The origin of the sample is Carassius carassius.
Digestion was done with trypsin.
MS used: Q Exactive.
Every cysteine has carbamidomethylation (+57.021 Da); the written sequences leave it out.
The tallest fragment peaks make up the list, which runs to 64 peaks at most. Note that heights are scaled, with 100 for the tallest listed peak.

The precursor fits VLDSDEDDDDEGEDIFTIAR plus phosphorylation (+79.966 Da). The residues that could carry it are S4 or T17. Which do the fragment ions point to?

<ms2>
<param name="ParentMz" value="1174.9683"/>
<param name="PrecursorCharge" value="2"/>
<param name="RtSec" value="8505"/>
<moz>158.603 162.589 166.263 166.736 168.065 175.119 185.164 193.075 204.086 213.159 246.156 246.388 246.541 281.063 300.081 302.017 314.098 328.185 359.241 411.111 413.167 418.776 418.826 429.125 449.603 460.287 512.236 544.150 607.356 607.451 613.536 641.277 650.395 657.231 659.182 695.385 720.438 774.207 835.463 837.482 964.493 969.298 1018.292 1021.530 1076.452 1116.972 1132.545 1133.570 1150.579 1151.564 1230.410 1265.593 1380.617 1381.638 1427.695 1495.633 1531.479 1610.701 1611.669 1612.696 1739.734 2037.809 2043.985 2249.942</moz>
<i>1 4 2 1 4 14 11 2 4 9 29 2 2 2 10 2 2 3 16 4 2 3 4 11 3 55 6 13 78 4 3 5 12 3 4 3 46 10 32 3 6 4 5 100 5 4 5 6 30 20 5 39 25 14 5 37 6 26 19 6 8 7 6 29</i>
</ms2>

Placement on S4 fits y4 at 460.287, y5 at 607.356 and y9 at 1021.530; placement on T17 does not. Modification site S4, peptide VLDS(ph)DEDDDDEGEDIFTIAR.

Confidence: near certain, 99%
Assignments:
1021.530,y9
607.356,y5
460.287,y4
720.438,y6
1265.593,y11
1495.633,y13
835.463,y7
1150.579,y10
246.156,y2
1610.701,y14
1380.617,y12
359.241,y3
175.119,y1
185.164,a2
213.159,b2
1739.734,y15
964.493,y8
512.236,b5-H3PO4
1132.545,y10-H2O
641.277,b6-H3PO4
1230.410,b11-H3PO4
1076.452,y19-H3PO4++
969.298,b8
328.185,b3